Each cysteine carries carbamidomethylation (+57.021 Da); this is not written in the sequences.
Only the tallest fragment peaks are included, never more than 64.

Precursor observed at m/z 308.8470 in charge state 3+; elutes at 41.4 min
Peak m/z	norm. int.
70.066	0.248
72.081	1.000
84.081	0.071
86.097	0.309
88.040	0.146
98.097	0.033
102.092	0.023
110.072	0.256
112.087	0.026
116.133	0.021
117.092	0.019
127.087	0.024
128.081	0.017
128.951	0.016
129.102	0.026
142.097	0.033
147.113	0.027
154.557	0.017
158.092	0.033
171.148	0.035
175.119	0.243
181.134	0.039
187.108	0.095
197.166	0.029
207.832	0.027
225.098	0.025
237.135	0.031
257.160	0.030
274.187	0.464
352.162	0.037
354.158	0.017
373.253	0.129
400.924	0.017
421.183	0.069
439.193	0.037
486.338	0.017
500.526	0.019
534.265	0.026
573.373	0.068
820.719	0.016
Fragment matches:
72.081 V immonium
86.097 L/I immonium
88.040 a1
110.072 H immonium
112.087 R-NH3 immonium
158.092 y1-NH3
175.119 y1
187.108 a2
225.098 int. HS
237.135 int. VH
257.160 y2-NH3
274.187 y2
352.162 b3
373.253 y3
421.183 b4-H2O
439.193 b4
486.338 y4
534.265 b5-H2O
573.373 y5
Candidates:
  DVHSLVVR: 0.99
Modified residues: none | Chemical formula: C40H69N13O12 | Precursor error: +0.3 ppm | Explained intensity: 80% | Bonds covered: 5 of 7

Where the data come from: Sample source (organism): Taeniopygia guttata. Digestion protease: trypsin. Fragmentation was carried out by HCD, with Q Exactive as the instrument.